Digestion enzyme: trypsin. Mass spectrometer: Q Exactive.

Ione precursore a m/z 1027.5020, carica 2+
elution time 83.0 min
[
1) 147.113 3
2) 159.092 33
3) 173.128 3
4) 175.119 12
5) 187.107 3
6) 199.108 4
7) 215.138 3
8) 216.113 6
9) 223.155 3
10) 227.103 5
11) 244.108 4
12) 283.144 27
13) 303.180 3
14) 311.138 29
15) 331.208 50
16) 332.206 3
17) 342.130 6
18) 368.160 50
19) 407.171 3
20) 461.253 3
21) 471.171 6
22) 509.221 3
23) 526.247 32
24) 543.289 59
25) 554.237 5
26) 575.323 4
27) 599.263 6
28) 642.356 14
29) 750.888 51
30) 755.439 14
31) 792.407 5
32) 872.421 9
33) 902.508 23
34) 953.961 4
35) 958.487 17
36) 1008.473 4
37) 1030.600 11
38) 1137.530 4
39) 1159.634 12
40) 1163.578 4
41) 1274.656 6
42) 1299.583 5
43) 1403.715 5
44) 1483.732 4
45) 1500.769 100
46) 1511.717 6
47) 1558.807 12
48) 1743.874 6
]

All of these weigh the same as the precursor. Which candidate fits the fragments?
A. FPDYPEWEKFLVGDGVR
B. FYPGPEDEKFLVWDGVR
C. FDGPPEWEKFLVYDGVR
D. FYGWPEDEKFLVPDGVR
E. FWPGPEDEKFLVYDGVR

D.

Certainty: 0.99
Assigned peaks: 159.092 imm. W, 175.119 y1, 199.108 int PE-CO, 216.113 int GW-CO, 227.103 int PE, 244.108 int GW, 283.144 a2, 311.138 b2, 331.208 y3, 342.130 int PED, 368.160 b3, 407.171 int YGW, 471.171 int PEDE, 526.247 a4, 543.289 y5, 554.237 b4, 599.263 int PEDEK, 642.356 y6, 750.888 y13²⁺, 755.439 y7, 902.508 y8, 953.961 y16²⁺, 1030.600 y9, 1159.634 y10, 1274.656 y11, 1403.715 y12, 1483.732 y13-NH3, 1500.769 y13, 1511.717 b12, 1743.874 y15